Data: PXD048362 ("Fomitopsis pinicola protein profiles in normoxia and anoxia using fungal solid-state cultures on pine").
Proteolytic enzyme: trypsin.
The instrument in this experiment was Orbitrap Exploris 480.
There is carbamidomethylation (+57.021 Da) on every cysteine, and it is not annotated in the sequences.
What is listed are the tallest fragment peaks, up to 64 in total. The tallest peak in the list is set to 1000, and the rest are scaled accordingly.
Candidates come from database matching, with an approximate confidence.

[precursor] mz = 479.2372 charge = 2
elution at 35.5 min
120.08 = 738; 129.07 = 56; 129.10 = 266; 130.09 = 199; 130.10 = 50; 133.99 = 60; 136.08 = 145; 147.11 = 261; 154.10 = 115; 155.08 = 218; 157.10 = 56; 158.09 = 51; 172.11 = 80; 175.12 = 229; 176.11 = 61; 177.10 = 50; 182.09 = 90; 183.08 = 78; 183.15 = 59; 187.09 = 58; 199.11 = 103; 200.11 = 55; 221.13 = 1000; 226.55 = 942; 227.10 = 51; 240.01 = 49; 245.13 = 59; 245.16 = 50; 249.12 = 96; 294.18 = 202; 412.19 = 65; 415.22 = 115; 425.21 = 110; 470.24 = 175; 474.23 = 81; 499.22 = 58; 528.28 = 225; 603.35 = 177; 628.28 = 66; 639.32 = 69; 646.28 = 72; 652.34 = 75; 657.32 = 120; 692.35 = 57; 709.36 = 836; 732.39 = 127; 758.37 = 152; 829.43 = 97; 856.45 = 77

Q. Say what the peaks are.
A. 147.11 [y1 +K], 294.18 [y2 +F], 528.28 [y4 +SF], 657.32 [y5 +E], 758.37 [y6 +T], 129.10 [y1-H2O], 130.09 [y1-NH3], 639.32 [y5-H2O], 182.09 [b2-H2O], 183.08 [b2-NH3], 412.19 [b4-H2O], 499.22 [b5-H2O], 646.28 [b6-H2O], 172.11 [a2], 470.24 [precursor-H2O^2], 120.08 [immonium F]

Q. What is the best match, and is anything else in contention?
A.
  QATESFFK | almost certain, 99%

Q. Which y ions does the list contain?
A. y1, y2, y4, y5 and y6.

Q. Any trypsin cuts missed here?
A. There are none.

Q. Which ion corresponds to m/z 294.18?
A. m/z 294.18: y2, the last 2 residues (FK), charge 1+.

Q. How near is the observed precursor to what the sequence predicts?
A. The expected m/z is 479.2374, making the error -0.5 ppm.